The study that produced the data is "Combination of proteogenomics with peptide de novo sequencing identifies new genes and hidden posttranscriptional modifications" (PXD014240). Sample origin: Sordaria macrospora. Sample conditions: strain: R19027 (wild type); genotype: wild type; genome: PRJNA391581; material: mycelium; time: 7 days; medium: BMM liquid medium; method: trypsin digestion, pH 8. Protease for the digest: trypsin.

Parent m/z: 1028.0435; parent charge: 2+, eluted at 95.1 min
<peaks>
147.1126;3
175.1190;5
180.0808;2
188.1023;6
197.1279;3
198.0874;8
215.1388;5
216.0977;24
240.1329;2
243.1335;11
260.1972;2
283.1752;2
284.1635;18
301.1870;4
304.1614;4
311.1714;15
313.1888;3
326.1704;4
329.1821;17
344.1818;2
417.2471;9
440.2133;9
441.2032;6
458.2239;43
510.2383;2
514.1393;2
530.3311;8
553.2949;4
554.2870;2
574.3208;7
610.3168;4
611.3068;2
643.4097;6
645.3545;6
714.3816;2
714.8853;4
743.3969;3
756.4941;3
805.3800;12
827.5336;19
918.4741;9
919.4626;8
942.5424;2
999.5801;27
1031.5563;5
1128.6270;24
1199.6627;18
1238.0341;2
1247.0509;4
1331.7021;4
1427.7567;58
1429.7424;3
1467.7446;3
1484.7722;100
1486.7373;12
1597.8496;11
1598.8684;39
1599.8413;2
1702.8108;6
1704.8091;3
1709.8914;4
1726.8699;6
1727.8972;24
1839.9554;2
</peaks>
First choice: NTIEIGPMAEGDALLLLER
Assignment confidence: confident
PTMs: none | Monoisotopic mass: 2054.0718 Da | Error: +0.3 ppm | Explained intensity: 70% | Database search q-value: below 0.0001 | Taxon: Sordaria macrospora | Measured neutral mass: 2054.072 Da
Identified fragments: {"y1": 175.12, "y2": 304.16, "y3": 417.25, "y4": 530.33, "y5": 643.41, "y6": 756.49, "y7": 827.53, "y9": 999.58, "y10": 1128.63, "y11": 1199.66, "y13": 1427.76, "y13²⁺": 714.38, "y14": 1484.77, "y15": 1597.85, "b2": 216.10, "b3": 329.18, "b4": 458.22, "y14-NH3": 1467.74, "y16-NH3": 1709.89, "b2-H2O": 198.09, "b3-H2O": 311.17, "b4-H2O": 440.21, "b4-NH3": 441.20, "b5-H2O": 553.29, "b5-NH3": 554.29, "b6-H2O": 610.32, "b6-NH3": 611.31, "a2": 188.10, "a3": 301.19, "int TI-H2O": 197.13, "int TI": 215.14, "int IE": 243.13, "int TIE-H2O": 326.17, "int TIE": 344.18}